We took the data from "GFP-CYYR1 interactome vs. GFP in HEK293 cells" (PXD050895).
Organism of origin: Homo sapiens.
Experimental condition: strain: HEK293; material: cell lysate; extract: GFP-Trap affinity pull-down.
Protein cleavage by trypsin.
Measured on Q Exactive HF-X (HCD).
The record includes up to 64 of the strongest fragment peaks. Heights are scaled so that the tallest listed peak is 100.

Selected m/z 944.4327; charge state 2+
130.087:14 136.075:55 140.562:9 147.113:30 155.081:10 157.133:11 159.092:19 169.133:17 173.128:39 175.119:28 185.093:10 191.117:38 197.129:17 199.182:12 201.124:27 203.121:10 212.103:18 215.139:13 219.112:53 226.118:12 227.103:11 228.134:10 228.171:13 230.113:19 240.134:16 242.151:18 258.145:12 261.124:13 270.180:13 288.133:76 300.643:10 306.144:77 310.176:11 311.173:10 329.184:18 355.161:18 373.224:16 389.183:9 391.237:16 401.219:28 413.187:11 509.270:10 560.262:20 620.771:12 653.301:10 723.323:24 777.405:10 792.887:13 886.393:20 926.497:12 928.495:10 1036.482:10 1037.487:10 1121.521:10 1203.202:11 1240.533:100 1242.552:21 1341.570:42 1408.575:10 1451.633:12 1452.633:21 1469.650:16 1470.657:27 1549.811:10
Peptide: AFSIQTPEQYYFCYK
Reliability: near certain
Other possibilities: none in contention
Mods: none | Formula: C90H122N18O25S | Precursor mass error: -2.2 ppm | Cleavages seen: 11 of 14 | Observed mass: 1886.851 Da | Order not shown by the fragments: A1-F2, P7-Q9
Peak identities: y1 147.113; y2 310.176; y3 413.187; y4 560.262; y5 723.323; y6 886.393; y9 1240.533; y9^2 620.771; y10 1341.570; y11 1469.650; b2 219.112; b3 306.144; y1-NH3 130.087; y11-H2O 1451.633; y11-NH3 1452.633; b3-H2O 288.133; b4-H2O 401.219; a2 191.117; int. SI-CO 173.128; int. SI 201.124; int. QT-H2O 212.103; int. PE 227.103; int. QT 230.113; int. IQ 242.151; int. SIQ-H2O 311.173; int. SIQ 329.184; int. PEQ 355.161; Imm-Y 136.075; y11 13C 1470.657